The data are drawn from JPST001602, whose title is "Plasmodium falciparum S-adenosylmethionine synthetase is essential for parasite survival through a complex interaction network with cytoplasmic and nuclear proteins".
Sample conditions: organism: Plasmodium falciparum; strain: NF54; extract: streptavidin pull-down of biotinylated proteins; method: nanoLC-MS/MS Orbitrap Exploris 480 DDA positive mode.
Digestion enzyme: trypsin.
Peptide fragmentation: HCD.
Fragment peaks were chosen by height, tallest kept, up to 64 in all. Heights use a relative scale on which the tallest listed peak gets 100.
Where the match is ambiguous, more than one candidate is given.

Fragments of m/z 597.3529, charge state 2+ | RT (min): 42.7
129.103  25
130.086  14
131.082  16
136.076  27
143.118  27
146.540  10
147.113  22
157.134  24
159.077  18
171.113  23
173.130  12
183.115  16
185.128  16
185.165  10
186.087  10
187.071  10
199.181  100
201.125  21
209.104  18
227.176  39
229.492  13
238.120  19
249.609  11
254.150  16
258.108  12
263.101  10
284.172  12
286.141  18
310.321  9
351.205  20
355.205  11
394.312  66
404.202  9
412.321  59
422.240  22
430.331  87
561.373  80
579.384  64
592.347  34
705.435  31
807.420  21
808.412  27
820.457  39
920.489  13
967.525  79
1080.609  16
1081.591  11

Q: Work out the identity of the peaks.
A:
147.113 y1 +K
422.240 y4 +GFA
592.347 y6 +GL
705.435 y7 +I
820.457 y8 +D
967.525 y9 +F
1080.609 y10 +L
227.176 b2 +IL
129.103 y1-H2O
130.086 y1-NH3
201.125 y2-NH3
199.181 a2
286.141 DIG internal

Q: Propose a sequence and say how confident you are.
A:
* ILFDIGLGFAK	very strong, 99%

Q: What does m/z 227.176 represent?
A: The m/z 227.176 peak is b2, meaning the first 2 residues (IL), charge 1+.

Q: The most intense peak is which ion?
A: m/z 199.181 is labelled a2, which refers to the first 2 residues (IL), charge 1+, minus CO.

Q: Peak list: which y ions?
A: y1, y4, y6, y7, y8, y9 and y10.

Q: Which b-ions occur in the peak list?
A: b2.